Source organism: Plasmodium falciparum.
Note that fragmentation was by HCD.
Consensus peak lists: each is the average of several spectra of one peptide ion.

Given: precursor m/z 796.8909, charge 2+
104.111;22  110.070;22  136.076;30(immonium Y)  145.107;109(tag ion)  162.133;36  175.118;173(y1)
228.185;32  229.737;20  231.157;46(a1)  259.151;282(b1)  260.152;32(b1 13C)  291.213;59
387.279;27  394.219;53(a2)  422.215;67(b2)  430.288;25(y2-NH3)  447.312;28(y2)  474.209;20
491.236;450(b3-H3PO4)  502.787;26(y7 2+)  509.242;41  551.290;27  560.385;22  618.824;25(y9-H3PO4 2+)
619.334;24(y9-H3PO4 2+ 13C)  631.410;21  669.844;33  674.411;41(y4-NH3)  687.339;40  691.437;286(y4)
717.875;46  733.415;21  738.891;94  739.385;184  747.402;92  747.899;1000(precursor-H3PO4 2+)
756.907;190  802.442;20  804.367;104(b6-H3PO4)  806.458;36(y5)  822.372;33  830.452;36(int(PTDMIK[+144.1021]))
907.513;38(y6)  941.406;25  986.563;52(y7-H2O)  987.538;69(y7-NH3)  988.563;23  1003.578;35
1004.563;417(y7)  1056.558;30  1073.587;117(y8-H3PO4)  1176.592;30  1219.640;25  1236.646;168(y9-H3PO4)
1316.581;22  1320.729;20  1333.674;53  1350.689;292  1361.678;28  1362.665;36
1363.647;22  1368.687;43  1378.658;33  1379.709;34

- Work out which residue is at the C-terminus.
  Arginine (R)

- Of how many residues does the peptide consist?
  A total of 10 residues.

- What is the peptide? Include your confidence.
  [+144.1021]-NYS[+79.9663]PTDMIK[+144.1021]R - 99%

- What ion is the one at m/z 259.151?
  The peak at m/z 259.151 is the ion b1, which here means the first residue (N), charge 1+.

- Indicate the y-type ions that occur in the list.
  y1, y2, y4, y5, y6 and y7.

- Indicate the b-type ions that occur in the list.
  b1 and b2.